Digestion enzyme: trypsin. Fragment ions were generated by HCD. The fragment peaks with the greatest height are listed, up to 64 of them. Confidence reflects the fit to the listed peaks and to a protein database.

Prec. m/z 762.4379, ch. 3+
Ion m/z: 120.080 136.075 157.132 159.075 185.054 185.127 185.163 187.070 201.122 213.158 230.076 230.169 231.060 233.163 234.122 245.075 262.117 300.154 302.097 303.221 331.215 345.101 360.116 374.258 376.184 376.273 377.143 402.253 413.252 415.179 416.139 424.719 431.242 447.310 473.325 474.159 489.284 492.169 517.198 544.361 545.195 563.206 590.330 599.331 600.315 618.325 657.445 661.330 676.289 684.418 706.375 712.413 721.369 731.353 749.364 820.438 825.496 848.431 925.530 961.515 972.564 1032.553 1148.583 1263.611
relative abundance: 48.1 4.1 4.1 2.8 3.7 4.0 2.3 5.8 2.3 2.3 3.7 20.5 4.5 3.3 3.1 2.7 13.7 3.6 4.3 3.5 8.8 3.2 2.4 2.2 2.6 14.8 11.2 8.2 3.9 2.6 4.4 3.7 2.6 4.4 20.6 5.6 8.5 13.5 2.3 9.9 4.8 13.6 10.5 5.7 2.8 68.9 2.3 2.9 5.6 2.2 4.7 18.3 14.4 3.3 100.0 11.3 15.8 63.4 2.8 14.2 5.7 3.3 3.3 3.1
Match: (+229.16)-NAP(+15.99)AIIFIDELDAIAPK(+229.16)
Conf.: about even
Precursor neutral mass: 2284.292 Da
Fragment matches: 120.080 immonium F; 473.325 y2; 230.169 whole tag; 712.413 b5; 825.496 b6; 376.273 y1; 544.361 y3; 972.564 b7; 599.331 b4; 413.252 y6-H2O 2+; 300.154 LDA internal; 376.184 FID internal; 657.445 y4; 684.418 a5